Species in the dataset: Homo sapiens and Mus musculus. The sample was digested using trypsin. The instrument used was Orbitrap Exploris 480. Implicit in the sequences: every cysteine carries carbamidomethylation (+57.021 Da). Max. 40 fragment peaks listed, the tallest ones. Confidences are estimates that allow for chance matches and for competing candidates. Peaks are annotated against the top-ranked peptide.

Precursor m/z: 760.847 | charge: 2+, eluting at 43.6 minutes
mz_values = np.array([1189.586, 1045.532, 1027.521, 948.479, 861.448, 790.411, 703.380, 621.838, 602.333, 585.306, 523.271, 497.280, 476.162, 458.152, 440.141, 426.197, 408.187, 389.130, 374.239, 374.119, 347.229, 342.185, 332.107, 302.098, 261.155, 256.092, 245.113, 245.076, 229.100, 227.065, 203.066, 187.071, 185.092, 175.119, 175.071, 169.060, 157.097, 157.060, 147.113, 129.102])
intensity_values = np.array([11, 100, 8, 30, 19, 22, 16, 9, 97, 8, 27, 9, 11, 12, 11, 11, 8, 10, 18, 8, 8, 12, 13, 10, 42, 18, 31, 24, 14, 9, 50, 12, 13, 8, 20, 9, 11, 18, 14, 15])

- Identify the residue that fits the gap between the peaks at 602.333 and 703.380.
  A residue mass of 101.048, that of threonine (T), matches the observed gap of 101.047.

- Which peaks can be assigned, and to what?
  129.102 is y1-H2O; 147.113 is y1; 157.097 is internal-SP-CO; 169.060 is internal-EG-H2O; 175.071 is a2; 185.092 is internal-SP; 187.071 is internal-EG; 203.066 is b2; 227.065 is internal-DE-H2O; 229.100 is internal-PM; 245.076 is internal-DE; 261.155 is y2; 302.098 is internal-DEG; 332.107 is b3; 342.185 is internal-PMI; 374.239 is y3; 389.130 is b4; 458.152 is b5-H2O; 476.162 is b5; 523.271 is y10++; 585.306 is y5-NH3; 602.333 is y5; 703.380 is y6; 790.411 is y7; 861.448 is y8; 948.479 is y9; 1027.521 is y10-H2O; 1045.532 is y10; 1189.586 is y12

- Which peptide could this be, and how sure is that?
  SDEGSPSASTPMINK (firm)

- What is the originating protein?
  Volume-regulated anion channel subunit LRRC8D (LRRC8D, Q7L1W4, Homo sapiens), residues 242 to 256; it is shared, with other genes numbering 1.

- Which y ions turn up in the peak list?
  y1, y2, y3, y5, y6, y7, y8, y9, y10 and y12.